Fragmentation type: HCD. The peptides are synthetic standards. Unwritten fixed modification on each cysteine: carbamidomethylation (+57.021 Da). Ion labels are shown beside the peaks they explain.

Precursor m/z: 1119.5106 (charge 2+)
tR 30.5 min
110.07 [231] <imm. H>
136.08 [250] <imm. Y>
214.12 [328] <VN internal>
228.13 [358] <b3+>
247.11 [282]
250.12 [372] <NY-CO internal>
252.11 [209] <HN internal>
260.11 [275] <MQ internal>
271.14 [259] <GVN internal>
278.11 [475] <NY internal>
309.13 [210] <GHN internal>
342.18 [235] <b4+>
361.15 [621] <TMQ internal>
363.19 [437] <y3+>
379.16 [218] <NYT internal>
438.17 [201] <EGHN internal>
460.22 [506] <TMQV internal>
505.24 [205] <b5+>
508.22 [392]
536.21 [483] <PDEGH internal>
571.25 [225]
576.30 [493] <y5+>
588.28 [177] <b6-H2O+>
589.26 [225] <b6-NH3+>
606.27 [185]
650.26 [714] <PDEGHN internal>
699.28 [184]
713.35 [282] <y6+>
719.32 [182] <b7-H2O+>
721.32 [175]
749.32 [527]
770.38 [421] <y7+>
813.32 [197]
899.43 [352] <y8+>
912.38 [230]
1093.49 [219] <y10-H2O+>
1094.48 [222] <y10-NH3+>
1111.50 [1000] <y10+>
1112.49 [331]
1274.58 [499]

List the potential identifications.
AGVNYTMQVYPDEGHNVSEK [0.99]

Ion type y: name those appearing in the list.
y3, y5, y6, y7, y8 and y10.

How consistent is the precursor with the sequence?
Calc. m/z 1119.5102, error +0.3 ppm.

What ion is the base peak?
m/z 1111.50 is identified as y10+, representing the last 10 residues (PDEGHNVSEK), charge 1+.